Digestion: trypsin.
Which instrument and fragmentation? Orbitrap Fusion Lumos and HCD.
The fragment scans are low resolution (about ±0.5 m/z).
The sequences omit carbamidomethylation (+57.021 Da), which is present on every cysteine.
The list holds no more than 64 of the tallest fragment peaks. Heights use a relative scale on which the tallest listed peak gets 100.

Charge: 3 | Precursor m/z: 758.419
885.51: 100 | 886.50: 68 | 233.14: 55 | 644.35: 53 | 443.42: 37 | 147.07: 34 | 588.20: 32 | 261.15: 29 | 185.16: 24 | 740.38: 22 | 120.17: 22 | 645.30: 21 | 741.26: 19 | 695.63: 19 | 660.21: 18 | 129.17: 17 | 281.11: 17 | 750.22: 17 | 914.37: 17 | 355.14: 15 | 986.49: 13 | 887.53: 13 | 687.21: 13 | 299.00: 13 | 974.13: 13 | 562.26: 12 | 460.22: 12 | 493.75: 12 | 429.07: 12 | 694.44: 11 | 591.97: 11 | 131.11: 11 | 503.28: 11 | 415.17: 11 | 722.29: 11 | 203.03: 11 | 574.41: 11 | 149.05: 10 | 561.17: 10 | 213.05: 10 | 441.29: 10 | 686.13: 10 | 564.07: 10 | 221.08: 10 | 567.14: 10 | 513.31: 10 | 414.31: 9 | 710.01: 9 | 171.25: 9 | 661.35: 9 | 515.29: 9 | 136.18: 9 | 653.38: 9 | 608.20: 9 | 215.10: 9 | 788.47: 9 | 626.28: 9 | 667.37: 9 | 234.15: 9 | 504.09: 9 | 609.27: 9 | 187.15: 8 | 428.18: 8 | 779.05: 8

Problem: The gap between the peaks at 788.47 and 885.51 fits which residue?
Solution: The difference is 97.04, which corresponds to proline (P), residue mass 97.05.

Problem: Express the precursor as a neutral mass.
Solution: The neutral mass is 2272.235 Da, from (m/z − 1.00728) × 3.

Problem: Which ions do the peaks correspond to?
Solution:
ion	m/z
y1	147.07
a2	233.14
b2	261.15
y8++	443.42
y4	460.22
y9++	493.75
y5	574.41
b10++	588.20
b11++	644.35
y7	788.47
y8	885.51
y8 13C	886.50
y9	986.49

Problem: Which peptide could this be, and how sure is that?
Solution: FIEQKGDLQDLTPTINSLIK
Probability correct: 99%

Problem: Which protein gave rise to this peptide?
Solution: eIF-2-alpha kinase GCN2 (Eif2ak4, Q9QZ05), residues 1259 to 1278.

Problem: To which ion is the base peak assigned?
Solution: What appears at m/z 885.51 is y8, namely the last 8 residues (PTINSLIK), charge 1+.